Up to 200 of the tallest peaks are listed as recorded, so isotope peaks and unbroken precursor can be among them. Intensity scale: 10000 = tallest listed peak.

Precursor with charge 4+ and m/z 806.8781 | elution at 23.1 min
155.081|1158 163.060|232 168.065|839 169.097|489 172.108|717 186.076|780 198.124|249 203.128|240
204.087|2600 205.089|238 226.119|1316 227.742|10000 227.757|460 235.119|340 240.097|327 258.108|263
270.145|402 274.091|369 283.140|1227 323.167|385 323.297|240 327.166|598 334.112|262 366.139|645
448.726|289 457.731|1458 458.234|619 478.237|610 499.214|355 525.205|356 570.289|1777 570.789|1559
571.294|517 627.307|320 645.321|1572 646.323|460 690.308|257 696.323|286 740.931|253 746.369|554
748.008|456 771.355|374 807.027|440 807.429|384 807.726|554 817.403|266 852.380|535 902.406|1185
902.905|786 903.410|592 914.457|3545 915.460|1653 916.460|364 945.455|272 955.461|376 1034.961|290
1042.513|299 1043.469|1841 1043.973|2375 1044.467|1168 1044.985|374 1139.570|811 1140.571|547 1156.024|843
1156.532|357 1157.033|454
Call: GGGGGEQQQAGSGAPHTPQTPGQPGAPATPGTAGDK
Confidence in the match: toss-up
Competing matches: none
Measured neutral mass: 3223.483 Da
Explained peaks:
y10	914.457
b23 2+ 13C	1043.973
b23 2+	1043.469
y13 2+	570.289
y10 13C	915.460
y7	645.321
y13 2+ 13C	570.789
y10 2+	457.731
int(GAP)	226.119
int(PGQ)	283.140
b20 2+	902.406
b23 2+ 13C2	1044.467
b26 2+	1156.024
y13	1139.570
b20 2+ 13C	902.905
y10 2+ 13C	458.234
int(TPQ)	327.166
b20 2+ 13C2	903.410
y8	746.369
y13 13C	1140.571
y13 2+ 13C2	571.294
y7 13C	646.323
b26 2+ 13C2	1157.033
int(PAT)	270.145
y7 2+	323.167
y10 13C2	916.460
b26 2+ 13C	1156.532
b7-H2O	525.205
int(PGTAGD)	499.214
y7-H2O	627.307
y12	1042.513
b23-NH3 2+	1034.961
y10-H2O 2+	448.726
y9	817.403

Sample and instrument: The digesting enzyme was trypsin. These are HCD spectra.